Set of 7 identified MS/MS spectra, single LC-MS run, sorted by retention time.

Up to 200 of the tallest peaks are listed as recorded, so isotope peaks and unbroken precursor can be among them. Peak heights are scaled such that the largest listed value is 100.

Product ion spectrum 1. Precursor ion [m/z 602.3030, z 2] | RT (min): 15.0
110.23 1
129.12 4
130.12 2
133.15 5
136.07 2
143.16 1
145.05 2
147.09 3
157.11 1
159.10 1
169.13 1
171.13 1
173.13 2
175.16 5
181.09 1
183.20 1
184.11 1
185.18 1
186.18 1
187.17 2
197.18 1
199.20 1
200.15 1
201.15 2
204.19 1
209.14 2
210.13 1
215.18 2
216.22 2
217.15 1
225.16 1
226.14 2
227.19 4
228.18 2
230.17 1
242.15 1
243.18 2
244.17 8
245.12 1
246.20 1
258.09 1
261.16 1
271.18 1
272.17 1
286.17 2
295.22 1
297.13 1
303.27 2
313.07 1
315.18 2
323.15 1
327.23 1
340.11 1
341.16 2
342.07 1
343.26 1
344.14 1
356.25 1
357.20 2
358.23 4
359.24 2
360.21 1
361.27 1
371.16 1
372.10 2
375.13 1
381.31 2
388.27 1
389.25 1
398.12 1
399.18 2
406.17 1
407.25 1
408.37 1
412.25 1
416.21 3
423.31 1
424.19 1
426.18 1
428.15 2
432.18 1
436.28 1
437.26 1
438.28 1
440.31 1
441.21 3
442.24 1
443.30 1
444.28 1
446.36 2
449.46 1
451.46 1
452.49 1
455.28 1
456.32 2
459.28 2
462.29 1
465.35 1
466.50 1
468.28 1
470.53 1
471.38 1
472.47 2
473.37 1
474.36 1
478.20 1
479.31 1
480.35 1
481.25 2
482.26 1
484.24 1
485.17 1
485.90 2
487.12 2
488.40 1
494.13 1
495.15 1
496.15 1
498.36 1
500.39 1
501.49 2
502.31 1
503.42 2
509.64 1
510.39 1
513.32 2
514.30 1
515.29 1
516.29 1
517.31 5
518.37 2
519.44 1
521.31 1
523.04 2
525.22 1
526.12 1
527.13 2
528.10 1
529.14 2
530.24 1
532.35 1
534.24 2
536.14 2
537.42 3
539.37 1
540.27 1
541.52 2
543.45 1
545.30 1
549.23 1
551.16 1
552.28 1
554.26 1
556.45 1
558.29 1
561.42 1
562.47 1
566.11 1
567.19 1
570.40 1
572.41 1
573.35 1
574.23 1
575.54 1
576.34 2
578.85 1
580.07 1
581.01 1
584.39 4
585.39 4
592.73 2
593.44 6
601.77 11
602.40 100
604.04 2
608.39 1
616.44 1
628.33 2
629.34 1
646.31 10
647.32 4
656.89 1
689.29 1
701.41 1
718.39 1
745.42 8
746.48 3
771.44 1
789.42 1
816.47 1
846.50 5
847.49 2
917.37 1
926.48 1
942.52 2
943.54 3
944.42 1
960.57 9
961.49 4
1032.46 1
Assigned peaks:
| m/z | ion |
|---|---|
| 157.11 | y1-H2O+ |
| 175.16 | y1+ |
| 226.14 | b2-H2O+ |
| 227.19 | b2-NH3+ |
| 244.17 | b2+ |
| 303.27 | y2+ |
| 340.11 | b3-H2O+ |
| 341.16 | b3-NH3+ |
| 358.23 | b3+ |
| 416.21 | y3+ |
| 441.21 | b4-H2O+ |
| 459.28 | b4+ |
| 517.31 | y4+ |
| 518.37 | y4+ isotope |
| 540.27 | b5-H2O+ |
| 558.29 | b5+ |
| 593.44 | prec-H2O++ |
| 646.31 | y5+ |
| 647.32 | y5+ isotope |
| 745.42 | y6+ |
| 746.48 | y6+ isotope |
| 846.50 | y7+ |
| 847.49 | y7+ isotope |
| 960.57 | y8+ |
| 961.49 | y8+ isotope |
Likeliest peptide: DQNTVETLQR (almost certain)
Neutral mass: 1202.591 Da
Residues whose order the peaks leave open: D1-Q2

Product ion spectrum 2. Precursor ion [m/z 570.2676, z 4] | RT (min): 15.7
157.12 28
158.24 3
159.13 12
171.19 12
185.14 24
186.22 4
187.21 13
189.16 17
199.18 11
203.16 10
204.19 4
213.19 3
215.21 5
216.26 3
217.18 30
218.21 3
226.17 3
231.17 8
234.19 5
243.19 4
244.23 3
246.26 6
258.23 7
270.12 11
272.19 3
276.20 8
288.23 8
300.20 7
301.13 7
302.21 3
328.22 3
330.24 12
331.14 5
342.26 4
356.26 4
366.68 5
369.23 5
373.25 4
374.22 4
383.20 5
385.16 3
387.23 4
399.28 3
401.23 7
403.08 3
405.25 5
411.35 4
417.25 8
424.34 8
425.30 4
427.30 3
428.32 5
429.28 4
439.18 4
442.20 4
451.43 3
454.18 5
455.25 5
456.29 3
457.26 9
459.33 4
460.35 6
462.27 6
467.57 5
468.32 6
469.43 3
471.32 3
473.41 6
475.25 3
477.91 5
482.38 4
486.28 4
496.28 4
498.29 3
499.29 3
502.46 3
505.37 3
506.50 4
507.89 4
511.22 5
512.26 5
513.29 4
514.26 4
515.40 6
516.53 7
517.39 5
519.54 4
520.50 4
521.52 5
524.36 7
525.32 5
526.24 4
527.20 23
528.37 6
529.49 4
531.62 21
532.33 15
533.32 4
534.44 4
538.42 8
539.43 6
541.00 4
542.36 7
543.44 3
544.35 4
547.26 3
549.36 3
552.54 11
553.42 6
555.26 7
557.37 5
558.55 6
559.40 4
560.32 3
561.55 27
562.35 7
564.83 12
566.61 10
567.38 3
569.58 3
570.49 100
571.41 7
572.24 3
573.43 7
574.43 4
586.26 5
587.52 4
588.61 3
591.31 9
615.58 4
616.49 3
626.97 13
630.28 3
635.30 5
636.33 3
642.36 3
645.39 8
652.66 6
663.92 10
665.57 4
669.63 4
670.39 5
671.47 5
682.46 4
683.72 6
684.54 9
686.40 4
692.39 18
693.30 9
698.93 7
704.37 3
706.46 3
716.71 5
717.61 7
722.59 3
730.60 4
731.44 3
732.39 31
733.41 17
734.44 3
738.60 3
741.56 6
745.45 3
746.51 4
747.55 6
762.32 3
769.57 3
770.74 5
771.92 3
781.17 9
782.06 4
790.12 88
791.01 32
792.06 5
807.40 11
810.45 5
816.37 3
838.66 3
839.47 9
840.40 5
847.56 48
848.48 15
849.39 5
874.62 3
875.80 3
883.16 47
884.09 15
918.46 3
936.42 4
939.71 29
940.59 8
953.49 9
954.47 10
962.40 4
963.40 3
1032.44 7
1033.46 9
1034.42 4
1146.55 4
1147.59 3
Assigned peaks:
| m/z | ion |
|---|---|
| 157.12 | a2+ |
| 185.14 | b2+ |
| 203.16 | y3++ |
| 272.19 | b3+ |
| 276.20 | y2+ |
| 401.23 | b4+ |
| 405.25 | y3+ |
| 424.34 | y7++ |
| 514.26 | b5+ |
| 527.20 | y13+++ |
| 626.97 | y16+++ |
| 635.30 | y5+ |
| 698.93 | y18+++ |
| 732.39 | y6+ |
| 733.41 | y6+ isotope |
| 790.12 | y13++ |
| 847.56 | y14++ or y7+ |
| 883.16 | y15++ |
| 939.71 | y16++ |
Likeliest peptide: LASELADPDRPHEDPTEEEK (almost certain)
Neutral mass: 2277.041 Da
Residues whose order the peaks leave open: L1-A2, A6-D7, P8-E13, T16-E17, E19-K20

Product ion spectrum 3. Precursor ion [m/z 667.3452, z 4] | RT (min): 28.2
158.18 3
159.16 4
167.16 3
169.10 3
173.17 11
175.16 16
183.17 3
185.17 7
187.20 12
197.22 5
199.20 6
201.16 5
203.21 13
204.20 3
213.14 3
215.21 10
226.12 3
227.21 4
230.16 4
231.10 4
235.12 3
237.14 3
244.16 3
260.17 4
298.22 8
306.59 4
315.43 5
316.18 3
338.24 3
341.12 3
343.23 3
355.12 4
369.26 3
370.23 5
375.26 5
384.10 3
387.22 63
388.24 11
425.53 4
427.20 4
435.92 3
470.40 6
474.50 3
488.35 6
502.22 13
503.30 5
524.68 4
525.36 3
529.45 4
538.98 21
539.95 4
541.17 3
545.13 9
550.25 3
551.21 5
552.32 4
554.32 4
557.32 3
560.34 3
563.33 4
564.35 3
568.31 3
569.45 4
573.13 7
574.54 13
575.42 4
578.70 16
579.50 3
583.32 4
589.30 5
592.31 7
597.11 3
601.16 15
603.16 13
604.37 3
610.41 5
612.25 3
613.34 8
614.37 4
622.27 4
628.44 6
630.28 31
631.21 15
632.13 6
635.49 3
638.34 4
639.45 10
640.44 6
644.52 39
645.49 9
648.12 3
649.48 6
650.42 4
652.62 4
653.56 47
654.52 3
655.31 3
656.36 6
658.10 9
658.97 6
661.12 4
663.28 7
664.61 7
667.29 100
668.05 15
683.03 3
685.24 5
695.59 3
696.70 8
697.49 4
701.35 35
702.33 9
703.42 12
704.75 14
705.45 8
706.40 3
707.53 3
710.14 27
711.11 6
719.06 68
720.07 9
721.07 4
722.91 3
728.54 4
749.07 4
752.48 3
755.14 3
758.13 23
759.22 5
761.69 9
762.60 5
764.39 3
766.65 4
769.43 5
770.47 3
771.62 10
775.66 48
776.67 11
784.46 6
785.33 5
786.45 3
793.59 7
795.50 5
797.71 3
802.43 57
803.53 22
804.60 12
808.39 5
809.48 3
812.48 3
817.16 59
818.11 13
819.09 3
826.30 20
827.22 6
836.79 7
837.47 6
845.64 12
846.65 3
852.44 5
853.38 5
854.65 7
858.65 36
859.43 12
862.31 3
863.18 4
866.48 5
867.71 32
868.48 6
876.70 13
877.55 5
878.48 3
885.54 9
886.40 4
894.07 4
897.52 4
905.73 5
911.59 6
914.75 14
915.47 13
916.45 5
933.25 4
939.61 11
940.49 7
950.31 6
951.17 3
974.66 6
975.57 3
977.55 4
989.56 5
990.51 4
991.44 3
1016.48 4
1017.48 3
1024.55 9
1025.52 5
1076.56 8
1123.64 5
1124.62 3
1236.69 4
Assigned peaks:
| m/z | ion |
|---|---|
| 175.16 | y1+ |
| 199.20 | a2+ |
| 227.21 | b2+ |
| 369.26 | y3-H2O+ |
| 387.22 | y3+ |
| 388.24 | y3+ isotope |
| 470.40 | b8++ |
| 502.22 | y4+ |
| 503.30 | y4+ isotope |
| 538.98 | b9++ |
| 574.54 | b10++ |
| 630.28 | y5+ |
| 631.21 | y5+ isotope |
| 644.52 | b12-H2O++ |
| 653.56 | b12++ |
| 701.35 | y6+ |
| 702.33 | y6+ isotope |
| 719.06 | b13++ |
| 769.43 | b6+ |
| 770.47 | b6+ isotope |
| 775.66 | b14++ |
| 802.43 | y7+ |
| 803.53 | y7+ isotope |
| 817.16 | b15-H2O++ |
| 867.71 | b16-H2O++ |
| 876.70 | b16++ |
| 897.52 | y8-H2O+ |
| 911.59 | a8+ |
| 915.47 | y8+ |
| 916.45 | y8+ isotope |
| 939.61 | b8+ |
| 940.49 | b8+ isotope |
| 974.66 | b18-H2O++ |
| 1016.48 | y9+ |
| 1017.48 | y9+ isotope |
| 1076.56 | b9+ |
Likeliest peptide: IIRQEEGLHAGTMLTTLTAQDPDR (almost certain)
Neutral mass: 2665.352 Da
Residues whose order the peaks leave open: R3-E6, G7-L8, G11-T12, P22-D23

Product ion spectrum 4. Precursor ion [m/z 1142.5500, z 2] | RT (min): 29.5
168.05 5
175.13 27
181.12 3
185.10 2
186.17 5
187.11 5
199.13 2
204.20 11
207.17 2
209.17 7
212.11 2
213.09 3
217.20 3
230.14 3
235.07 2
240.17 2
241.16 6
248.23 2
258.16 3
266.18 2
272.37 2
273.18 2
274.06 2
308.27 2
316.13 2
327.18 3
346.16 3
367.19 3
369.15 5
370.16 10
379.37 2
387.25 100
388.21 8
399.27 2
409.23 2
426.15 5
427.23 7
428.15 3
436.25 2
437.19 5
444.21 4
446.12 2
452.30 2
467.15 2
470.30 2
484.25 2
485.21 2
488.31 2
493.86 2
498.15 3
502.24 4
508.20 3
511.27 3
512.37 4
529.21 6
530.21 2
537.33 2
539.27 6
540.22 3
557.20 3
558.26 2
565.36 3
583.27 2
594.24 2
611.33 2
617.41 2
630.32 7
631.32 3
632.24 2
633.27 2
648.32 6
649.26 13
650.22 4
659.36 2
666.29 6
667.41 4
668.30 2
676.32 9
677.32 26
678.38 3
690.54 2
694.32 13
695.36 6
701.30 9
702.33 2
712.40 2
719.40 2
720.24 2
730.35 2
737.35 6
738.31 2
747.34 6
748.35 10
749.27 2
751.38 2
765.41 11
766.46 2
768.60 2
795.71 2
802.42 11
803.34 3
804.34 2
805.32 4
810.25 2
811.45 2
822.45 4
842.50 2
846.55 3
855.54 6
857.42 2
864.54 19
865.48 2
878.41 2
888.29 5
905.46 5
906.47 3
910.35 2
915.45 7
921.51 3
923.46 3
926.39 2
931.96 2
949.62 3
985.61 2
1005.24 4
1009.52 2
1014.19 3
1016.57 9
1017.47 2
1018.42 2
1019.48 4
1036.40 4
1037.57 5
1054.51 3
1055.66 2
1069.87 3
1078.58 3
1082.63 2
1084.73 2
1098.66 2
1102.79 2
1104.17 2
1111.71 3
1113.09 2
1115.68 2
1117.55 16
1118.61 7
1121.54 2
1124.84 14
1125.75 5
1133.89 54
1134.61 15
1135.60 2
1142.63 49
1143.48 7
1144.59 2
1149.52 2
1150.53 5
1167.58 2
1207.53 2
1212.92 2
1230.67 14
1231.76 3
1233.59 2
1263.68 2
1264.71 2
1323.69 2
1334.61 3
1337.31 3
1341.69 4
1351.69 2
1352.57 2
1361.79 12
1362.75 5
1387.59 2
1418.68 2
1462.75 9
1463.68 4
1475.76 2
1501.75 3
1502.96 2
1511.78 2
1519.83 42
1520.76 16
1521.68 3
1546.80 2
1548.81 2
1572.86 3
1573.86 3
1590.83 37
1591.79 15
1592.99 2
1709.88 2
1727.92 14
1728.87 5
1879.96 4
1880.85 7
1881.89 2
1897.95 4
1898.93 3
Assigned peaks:
| m/z | ion |
|---|---|
| 175.13 | y1+ |
| 230.14 | a2+ |
| 240.17 | b2-H2O+ |
| 241.16 | b2-NH3+ |
| 258.16 | b2+ |
| 370.16 | b3-NH3+ |
| 387.25 | y3+ |
| 388.21 | y3+ isotope |
| 426.15 | b4-H2O+ |
| 427.23 | b4-NH3+ |
| 428.15 | b4-NH3+ isotope |
| 444.21 | b4+ |
| 484.25 | y4-H2O+ |
| 502.24 | y4+ |
| 529.21 | a5+ |
| 539.27 | b5-H2O+ |
| 630.32 | y5+ |
| 631.32 | y5+ isotope |
| 666.29 | a6+ |
| 676.32 | b6-H2O+ |
| 677.32 | b6-NH3+ |
| 678.38 | b6-NH3+ isotope |
| 694.32 | b6+ |
| 695.36 | b6+ isotope |
| 701.30 | y6+ |
| 702.33 | y6+ isotope |
| 737.35 | a7+ |
| 747.34 | b7-H2O+ |
| 748.35 | b7-NH3+ |
| 749.27 | b7-NH3+ isotope |
| 765.41 | b7+ |
| 766.46 | b7+ isotope |
| 802.42 | y7+ |
| 803.34 | y7+ isotope |
| 805.32 | b8-NH3+ |
| 822.45 | b8+ |
| 864.54 | y16++ |
| 905.46 | b9-H2O+ |
| 915.45 | y8+ |
| 923.46 | b9+ |
| 1016.57 | y9+ |
| 1017.47 | y9+ isotope |
| 1036.40 | b10-H2O+ |
| 1037.57 | b10-NH3+ |
| 1054.51 | b10+ |
| 1055.66 | b10+ isotope |
| 1117.55 | y10+ |
| 1118.61 | y10+ isotope |
| 1133.89 | prec-H2O++ |
| 1149.52 | b11-H2O+ |
| 1150.53 | b11-NH3+ |
| 1230.67 | y11+ |
| 1231.76 | y11+ isotope |
| 1341.69 | a13+ |
| 1361.79 | y12+ |
| 1362.75 | y12+ isotope |
| 1462.75 | y13+ |
| 1463.68 | y13+ isotope |
| 1501.75 | y14-H2O+ |
| 1519.83 | y14+ |
| 1520.76 | y14+ isotope |
| 1572.86 | y15-H2O+ |
| 1590.83 | y15+ |
| 1591.79 | y15+ isotope |
| 1727.92 | y16+ |
| 1728.87 | y16+ isotope |
Likeliest peptide: QEEGLHAGTMLTTLTAQDPDR (almost certain)
Neutral mass: 2283.085 Da
Residues whose order the peaks leave open: Q1-E2, E3-G4, P19-D20

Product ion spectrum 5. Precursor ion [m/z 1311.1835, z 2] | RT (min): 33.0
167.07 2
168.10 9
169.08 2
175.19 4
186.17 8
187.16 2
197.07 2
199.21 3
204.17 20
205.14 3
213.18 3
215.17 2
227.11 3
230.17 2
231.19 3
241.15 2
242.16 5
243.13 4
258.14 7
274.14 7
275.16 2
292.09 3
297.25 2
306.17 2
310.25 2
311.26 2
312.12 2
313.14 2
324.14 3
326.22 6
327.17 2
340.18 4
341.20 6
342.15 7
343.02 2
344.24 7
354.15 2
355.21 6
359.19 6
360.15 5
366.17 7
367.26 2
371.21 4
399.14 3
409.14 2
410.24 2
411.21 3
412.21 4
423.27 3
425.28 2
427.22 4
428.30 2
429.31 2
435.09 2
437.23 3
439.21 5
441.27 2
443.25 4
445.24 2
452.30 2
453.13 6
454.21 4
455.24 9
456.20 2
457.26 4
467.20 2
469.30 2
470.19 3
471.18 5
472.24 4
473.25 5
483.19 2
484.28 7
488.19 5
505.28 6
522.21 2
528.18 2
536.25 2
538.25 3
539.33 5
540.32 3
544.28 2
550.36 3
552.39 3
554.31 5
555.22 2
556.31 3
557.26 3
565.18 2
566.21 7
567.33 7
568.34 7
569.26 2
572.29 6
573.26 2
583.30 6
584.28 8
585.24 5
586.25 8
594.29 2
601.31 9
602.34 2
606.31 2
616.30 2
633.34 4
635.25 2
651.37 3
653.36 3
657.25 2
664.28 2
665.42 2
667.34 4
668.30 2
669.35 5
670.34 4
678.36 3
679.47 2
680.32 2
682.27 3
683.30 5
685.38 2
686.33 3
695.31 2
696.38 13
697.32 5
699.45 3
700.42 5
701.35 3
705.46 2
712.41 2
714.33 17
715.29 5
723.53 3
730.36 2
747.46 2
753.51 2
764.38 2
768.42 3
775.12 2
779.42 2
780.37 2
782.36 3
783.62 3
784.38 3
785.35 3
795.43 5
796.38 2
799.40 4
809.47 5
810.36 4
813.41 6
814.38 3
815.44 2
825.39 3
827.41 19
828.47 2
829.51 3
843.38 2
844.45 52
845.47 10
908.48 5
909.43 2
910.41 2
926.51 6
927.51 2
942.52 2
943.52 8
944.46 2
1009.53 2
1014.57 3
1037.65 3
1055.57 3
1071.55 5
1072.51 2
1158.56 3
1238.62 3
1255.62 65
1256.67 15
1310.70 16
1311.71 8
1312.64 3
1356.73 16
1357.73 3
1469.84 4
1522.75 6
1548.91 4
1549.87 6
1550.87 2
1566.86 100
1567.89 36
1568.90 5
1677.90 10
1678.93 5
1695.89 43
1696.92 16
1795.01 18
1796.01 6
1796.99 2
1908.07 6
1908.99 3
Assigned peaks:
| m/z | ion |
|---|---|
| 175.19 | y1+ |
| 199.21 | a2+ |
| 306.17 | y2+ |
| 355.21 | b3+ |
| 467.20 | b4-NH3+ |
| 484.28 | b4+ |
| 505.28 | y4+ |
| 568.34 | b5-NH3+ |
| 569.26 | b5-NH3+ isotope |
| 633.34 | y5+ |
| 696.38 | b6-H2O+ |
| 714.33 | b6+ |
| 715.29 | b6+ isotope |
| 730.36 | y6-NH3+ |
| 809.47 | b7-H2O+ |
| 827.41 | b7+ or y7-NH3+ |
| 844.45 | y7+ |
| 845.47 | y7+ isotope |
| 908.48 | b8-H2O+ |
| 909.43 | b8-H2O+ isotope |
| 943.52 | y8+ |
| 944.46 | y8+ isotope |
| 1014.57 | y9+ |
| 1037.65 | b9-H2O+ |
| 1055.57 | b9+ |
| 1071.55 | y10+ |
| 1072.51 | y10+ isotope |
| 1158.56 | y11+ |
| 1238.62 | y12-NH3+ |
| 1255.62 | y12+ |
| 1256.67 | y12+ isotope |
| 1356.73 | y13+ |
| 1357.73 | y13+ isotope |
| 1469.84 | y14+ |
| 1548.91 | y15-H2O+ |
| 1566.86 | y15+ |
| 1567.89 | y15+ isotope |
| 1677.90 | y16-H2O+ |
| 1695.89 | y16+ |
| 1696.92 | y16+ isotope |
| 1795.01 | y17+ |
| 1796.01 | y17+ isotope |
| 1908.07 | y18+ |
| 1908.99 | y18+ isotope |
Likeliest peptide: LLQETELVEPLTPSGAVPNQAQMR (almost certain)
Neutral mass: 2620.352 Da
Residues whose order the peaks leave open: L1-Q3, T5-E6, P18-N19, A21-Q22

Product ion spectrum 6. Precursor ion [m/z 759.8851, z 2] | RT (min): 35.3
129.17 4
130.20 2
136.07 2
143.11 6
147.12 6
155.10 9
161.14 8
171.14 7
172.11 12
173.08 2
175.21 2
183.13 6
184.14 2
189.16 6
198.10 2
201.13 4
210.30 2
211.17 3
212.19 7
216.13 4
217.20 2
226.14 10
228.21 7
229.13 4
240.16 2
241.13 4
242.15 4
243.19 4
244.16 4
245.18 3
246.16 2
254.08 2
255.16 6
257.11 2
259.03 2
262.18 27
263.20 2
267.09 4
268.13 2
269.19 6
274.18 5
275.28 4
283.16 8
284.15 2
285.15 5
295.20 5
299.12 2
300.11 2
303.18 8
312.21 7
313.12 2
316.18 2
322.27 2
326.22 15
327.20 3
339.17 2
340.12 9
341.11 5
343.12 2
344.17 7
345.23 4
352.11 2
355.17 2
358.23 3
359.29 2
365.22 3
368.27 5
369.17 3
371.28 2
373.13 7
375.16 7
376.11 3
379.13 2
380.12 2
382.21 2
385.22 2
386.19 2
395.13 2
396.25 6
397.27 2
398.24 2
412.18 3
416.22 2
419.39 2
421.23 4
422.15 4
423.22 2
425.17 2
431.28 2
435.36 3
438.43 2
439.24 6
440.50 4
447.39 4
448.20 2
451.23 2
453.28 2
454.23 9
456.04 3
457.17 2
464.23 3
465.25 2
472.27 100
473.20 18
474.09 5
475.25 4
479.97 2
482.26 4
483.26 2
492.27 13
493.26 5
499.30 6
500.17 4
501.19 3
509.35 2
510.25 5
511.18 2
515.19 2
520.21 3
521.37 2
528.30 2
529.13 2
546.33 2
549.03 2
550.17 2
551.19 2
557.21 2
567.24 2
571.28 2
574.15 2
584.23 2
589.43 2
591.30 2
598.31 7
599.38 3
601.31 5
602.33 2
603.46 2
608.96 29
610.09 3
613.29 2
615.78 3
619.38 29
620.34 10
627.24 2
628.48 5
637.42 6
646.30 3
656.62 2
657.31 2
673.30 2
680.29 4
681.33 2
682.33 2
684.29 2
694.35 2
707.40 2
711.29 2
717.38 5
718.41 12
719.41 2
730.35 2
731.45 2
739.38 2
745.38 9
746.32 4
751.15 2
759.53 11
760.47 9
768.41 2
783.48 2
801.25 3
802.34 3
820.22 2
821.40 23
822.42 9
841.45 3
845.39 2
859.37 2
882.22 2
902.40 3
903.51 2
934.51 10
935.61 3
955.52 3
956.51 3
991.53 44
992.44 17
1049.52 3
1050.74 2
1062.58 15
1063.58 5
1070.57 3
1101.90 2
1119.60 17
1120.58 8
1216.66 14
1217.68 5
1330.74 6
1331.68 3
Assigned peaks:
| m/z | ion |
|---|---|
| 147.12 | y1+ |
| 161.14 | a2+ |
| 171.14 | b2-H2O+ |
| 172.11 | b2-NH3+ |
| 189.16 | b2+ |
| 244.16 | y2-H2O+ |
| 262.18 | y2+ |
| 285.15 | b4-H2O+ |
| 303.18 | b4+ |
| 358.23 | y3-NH3+ |
| 375.16 | y3+ |
| 439.24 | b6-H2O+ |
| 454.23 | y4-H2O+ |
| 472.27 | y4+ |
| 473.20 | y4+ isotope |
| 510.25 | b7-H2O+ |
| 511.18 | b7-H2O+ isotope |
| 528.30 | b7+ |
| 567.24 | b8-H2O+ |
| 601.31 | y5-H2O+ |
| 608.96 | y12++ |
| 619.38 | y5+ |
| 620.34 | y5+ isotope |
| 718.41 | y6+ |
| 719.41 | y6+ isotope |
| 821.40 | y7+ |
| 822.42 | y7+ isotope |
| 934.51 | y8+ |
| 935.61 | y8+ isotope |
| 991.53 | y9+ |
| 992.44 | y9+ isotope |
| 1062.58 | y10+ |
| 1063.58 | y10+ isotope |
| 1119.60 | y11+ |
| 1120.58 | y11+ isotope |
| 1216.66 | y12+ |
| 1217.68 | y12+ isotope |
| 1330.74 | y14+ |
| 1331.68 | y14+ isotope |
Likeliest peptide: STGGPGAGLCVFPLDK (almost certain)
Neutral mass: 1517.756 Da
Residues whose order the peaks leave open: S1-T2

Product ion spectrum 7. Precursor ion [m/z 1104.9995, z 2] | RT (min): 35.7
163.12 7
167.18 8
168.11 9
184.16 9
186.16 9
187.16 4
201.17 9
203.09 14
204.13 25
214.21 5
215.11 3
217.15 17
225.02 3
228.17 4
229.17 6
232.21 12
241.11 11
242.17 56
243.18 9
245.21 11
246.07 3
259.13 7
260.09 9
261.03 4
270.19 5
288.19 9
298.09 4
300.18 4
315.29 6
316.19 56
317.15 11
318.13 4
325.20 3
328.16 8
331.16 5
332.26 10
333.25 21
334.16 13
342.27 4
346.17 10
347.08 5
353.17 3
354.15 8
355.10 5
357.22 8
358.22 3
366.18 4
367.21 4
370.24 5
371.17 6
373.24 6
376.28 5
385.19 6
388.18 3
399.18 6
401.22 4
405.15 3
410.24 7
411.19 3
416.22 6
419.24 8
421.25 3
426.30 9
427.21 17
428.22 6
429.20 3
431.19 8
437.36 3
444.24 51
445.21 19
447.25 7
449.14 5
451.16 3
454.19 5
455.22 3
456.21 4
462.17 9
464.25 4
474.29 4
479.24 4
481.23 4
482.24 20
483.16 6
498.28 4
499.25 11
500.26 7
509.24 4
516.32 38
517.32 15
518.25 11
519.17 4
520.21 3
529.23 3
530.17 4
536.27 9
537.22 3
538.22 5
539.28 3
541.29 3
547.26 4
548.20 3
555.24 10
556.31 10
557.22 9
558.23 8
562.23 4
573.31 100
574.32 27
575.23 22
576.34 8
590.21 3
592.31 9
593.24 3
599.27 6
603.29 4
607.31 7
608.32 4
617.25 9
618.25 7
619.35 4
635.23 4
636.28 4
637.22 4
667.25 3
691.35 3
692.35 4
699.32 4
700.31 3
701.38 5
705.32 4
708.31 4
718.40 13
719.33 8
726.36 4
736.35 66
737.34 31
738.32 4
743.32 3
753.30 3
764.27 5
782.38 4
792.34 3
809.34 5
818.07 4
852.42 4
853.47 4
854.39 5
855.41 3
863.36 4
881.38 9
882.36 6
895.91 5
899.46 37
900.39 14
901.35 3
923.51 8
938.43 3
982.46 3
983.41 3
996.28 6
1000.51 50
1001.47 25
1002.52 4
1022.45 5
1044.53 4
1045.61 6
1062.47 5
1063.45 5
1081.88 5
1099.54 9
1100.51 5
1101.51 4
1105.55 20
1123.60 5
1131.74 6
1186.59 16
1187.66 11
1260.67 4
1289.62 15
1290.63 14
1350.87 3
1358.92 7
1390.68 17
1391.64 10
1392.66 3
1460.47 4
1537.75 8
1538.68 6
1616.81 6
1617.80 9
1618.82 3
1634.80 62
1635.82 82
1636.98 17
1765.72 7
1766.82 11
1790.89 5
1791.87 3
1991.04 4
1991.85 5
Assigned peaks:
| m/z | ion |
|---|---|
| 203.09 | b2+ |
| 288.19 | a3+ |
| 298.09 | b3-H2O+ |
| 316.19 | b3+ |
| 332.26 | y3+ |
| 401.22 | y4-H2O+ |
| 416.22 | a4+ |
| 419.24 | y4+ |
| 426.30 | b4-H2O+ |
| 427.21 | b4-NH3+ |
| 428.22 | b4-NH3+ isotope |
| 444.24 | b4+ |
| 445.21 | b4+ isotope |
| 498.28 | y5-H2O+ |
| 499.25 | y5-NH3+ |
| 516.32 | y5+ |
| 517.32 | y5+ isotope |
| 547.26 | a5+ |
| 555.24 | y6-H2O+ |
| 556.31 | y6-NH3+ |
| 573.31 | y6+ |
| 574.32 | y6+ isotope |
| 718.40 | y7-H2O+ |
| 736.35 | y7+ |
| 737.34 | y7+ isotope |
| 881.38 | y8-H2O+ |
| 899.46 | y8+ |
| 900.39 | y8+ isotope |
| 982.46 | y9-H2O+ |
| 1000.51 | y9+ |
| 1001.47 | y9+ isotope |
| 1099.54 | y10+ |
| 1100.51 | y10+ isotope |
| 1186.59 | y11+ |
| 1187.66 | y11+ isotope |
| 1289.62 | y12+ |
| 1290.63 | y12+ isotope |
| 1390.68 | y13+ |
| 1391.64 | y13+ isotope |
| 1537.75 | y14+ |
| 1538.68 | y14+ isotope |
| 1616.81 | y15-H2O+ |
| 1617.80 | y15-NH3+ |
| 1634.80 | y15+ |
| 1790.89 | b16+ |
| 1791.87 | b16+ isotope |
Likeliest peptide: SDIQMPFTCSVTYYGPSGQK (almost certain)
Neutral mass: 2207.984 Da
Residues whose order the peaks leave open: S1-D2, G18-K20

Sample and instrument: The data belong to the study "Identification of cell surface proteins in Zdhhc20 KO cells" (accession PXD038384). The sample was taken from Mus musculus. ZDHHC20, a palmitoyl transferase found in an shRNA screen to promote the metastatic outgrowth of pancreatic cancer cells, was knocked out by CRISPR/Cas9 in mouse pancreatic cancer cells. The cell surface proteome of the knockout cells was compared with that of the parental cells. The sample: material: pancreatic cancer cells; genotype: wild type (parental); extract: cell surface biotinylation enrichment. The protease here was trypsin. Instrument used: Orbitrap Fusion Lumos. Fragmentation used: HCD. Fragment tolerance: 0.5 m/z.